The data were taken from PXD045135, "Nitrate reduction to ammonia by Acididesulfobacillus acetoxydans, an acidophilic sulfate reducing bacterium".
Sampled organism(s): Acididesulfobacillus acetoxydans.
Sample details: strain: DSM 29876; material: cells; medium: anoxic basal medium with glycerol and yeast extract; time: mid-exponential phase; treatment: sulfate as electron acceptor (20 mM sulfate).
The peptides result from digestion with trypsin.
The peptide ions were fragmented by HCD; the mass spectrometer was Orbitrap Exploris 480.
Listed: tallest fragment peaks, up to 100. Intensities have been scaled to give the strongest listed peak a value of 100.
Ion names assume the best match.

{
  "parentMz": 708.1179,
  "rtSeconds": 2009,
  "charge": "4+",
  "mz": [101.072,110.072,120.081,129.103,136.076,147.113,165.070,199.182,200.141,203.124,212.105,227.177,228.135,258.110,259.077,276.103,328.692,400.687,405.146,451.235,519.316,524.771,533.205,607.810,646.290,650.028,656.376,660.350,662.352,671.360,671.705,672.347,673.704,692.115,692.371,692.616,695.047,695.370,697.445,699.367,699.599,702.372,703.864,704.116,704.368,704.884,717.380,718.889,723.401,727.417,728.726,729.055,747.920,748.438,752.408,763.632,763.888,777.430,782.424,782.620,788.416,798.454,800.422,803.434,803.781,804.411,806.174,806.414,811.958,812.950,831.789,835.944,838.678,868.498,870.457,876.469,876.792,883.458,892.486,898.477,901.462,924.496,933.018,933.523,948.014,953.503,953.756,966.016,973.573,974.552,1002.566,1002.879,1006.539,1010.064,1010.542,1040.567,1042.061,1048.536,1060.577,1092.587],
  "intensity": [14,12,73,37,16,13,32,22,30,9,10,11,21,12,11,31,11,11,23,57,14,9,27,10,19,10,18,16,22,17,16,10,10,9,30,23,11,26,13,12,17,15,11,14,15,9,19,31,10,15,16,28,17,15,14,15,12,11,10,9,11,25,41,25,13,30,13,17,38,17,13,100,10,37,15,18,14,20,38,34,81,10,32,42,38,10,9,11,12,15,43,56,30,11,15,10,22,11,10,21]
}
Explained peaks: y1 = 147.113, y5 = 519.316, y6 = 656.376, y6²⁺ = 328.692, y7 = 727.417, y8 = 798.454, y14²⁺ = 747.920, y15²⁺ = 811.958, y16²⁺ = 868.498, y17²⁺ = 933.018, y18²⁺ = 1006.539, y18³⁺ = 671.360, y19²⁺ = 1042.061, y19³⁺ = 695.047, y20²⁺ = 1092.587, y20³⁺ = 728.726, b2 = 276.103, b3 = 405.146, b4 = 533.205, b5 = 646.290, y1-H2O = 129.103, y2-H2O = 200.141, y15-NH3²⁺ = 803.434, y17-NH3²⁺ = 924.496, y19-CH4SO²⁺ = 1010.064, y20-CH4SO²⁺ = 1060.577, b2-CH4SO = 212.105, b2-NH3 = 259.077, prec-CH4SO⁴⁺ = 692.115, prec-NH3⁴⁺ = 703.864, Imm-Q = 101.072, Imm-H = 110.072, prec-CH4SO⁴⁺ isotope = 692.371, prec-CH4SO⁴⁺ 2nd isotope = 692.616, prec-NH3⁴⁺ isotope = 704.116, prec-NH3⁴⁺ 2nd isotope = 704.368, y20³⁺ isotope = 729.055, y17²⁺ isotope = 933.523
Rank 1: M[Oxidation]QEQITAM[Oxidation]ELQNLREAIAAHTLSAK
Est. probability: 99%
Other contenders: none
PTMs: oxidation on M1 and oxidation on M8
Theoretical neutral mass: 2828.4161 Da
Intensity explained: 37%
Backbone bonds with an ion: 15 of 24
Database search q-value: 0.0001
Protein: Ferritin-related protein (DEACI_2869, A0A8S0XC94)
Position in protein: 1-25
Protein's organism: Acididesulfobacillus acetoxydans
Order not shown by the fragments: M1-Q2, N12-I17, T21-A24